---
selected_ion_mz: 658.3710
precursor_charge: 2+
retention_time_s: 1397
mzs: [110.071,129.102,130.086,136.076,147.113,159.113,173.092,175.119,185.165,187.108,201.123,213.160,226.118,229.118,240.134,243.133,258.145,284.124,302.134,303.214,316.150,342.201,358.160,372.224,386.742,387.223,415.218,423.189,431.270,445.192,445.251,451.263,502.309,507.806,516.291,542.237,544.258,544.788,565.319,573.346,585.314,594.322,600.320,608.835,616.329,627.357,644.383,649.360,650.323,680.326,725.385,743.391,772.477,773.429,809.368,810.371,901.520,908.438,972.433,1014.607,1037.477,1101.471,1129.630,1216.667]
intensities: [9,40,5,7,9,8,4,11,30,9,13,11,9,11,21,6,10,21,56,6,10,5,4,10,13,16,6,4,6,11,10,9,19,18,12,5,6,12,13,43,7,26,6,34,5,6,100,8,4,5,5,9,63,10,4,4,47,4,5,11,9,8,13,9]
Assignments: 129.102 (y1-H2O); 130.086 (y1-NH3); 147.113 (y1); 159.113 (a2); 187.108 (b2); 201.123 (DL-CO internal); 229.118 (DL internal); 240.134 (EK-H2O internal); 243.133 (LE internal); 258.145 (EK internal); 284.124 (b3-H2O); 302.134 (b3); 303.214 (y2); 316.150 (SDL internal); 358.160 (DLE internal); 386.742 (y7++); 387.223 (a4); 415.218 (b4); 431.270 (y3); 445.192 (SDLE internal); 451.263 (y8++); 502.309 (y4); 507.806 (y9++); 544.258 (b5); 565.319 (y10++); 573.346 (y5); 585.314 (b11++); 600.320 (y11-NH3++); 608.835 (y11++); 627.357 (y6-NH3); 644.383 (y6); 649.360 (precursor-H2O++); 725.385 (b7-H2O); 743.391 (b7); 772.477 (y7); 901.520 (y8); 1014.607 (y9); 1129.630 (y10); 1216.667 (y11)
Plausible peptides: {"VSDLEKAAAQRK": 0.99}
Elemental formula: C55H98N18O19
Bond coverage: 11 of 11
Neutral mass: 1314.727 Da

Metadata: Derived from Homo sapiens. Recorded for this sample: clinical group: histologically normal; time: adult; material: frontal cortex; extract: basic reversed-phase peptide fractionation; method: basic reversed-phase fractionation, LTQ Orbitrap Elite; fraction: 09. Proteins were proteolysed with trypsin. Fragmentation | HCD.